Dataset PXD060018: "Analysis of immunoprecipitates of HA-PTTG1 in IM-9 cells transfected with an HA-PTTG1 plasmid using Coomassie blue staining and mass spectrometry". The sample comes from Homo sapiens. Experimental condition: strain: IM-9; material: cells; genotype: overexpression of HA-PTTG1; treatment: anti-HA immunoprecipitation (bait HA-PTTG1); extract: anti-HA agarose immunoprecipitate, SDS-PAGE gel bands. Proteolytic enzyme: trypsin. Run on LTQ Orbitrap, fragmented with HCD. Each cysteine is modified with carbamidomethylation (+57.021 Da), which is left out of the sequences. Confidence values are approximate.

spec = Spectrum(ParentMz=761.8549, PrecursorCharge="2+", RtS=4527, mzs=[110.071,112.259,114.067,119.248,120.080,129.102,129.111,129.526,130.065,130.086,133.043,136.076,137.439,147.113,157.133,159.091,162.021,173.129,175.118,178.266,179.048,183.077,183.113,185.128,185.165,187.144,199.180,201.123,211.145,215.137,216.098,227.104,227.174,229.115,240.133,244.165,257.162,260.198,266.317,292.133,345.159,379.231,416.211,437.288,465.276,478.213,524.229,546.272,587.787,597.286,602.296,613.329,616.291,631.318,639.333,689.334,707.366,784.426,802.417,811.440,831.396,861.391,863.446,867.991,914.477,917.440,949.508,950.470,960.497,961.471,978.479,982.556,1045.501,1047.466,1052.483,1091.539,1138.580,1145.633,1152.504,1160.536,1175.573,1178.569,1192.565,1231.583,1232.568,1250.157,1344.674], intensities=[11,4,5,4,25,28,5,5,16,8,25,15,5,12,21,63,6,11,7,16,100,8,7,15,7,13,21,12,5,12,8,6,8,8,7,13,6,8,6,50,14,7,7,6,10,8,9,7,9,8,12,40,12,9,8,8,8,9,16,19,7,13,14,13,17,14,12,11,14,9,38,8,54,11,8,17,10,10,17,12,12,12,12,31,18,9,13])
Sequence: ALCSEKLDQWLC [0.99]
Theoretical neutral mass: 1521.6956 Da | Matched intensity: 39% | Bond coverage: 9 of 11 | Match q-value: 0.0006 | From protein: Alpha-lactalbumin (LALBA, P00711) | Termini: one end was not made by the enzyme
Labelled peaks:
ion	m/z
y1	179.048
y2	292.133
y3	478.213
y8	1091.539
y8^2+	546.272
y9	1178.569
b2	185.128
b3	345.159
b6	689.334
b7	802.417
b8	917.440
b9	1045.501
b10	1231.583
b10^2+	616.291
b11	1344.674
y9-H2O	1160.536
a2	157.133
Imm-C(cam)	133.043
Imm-W	159.091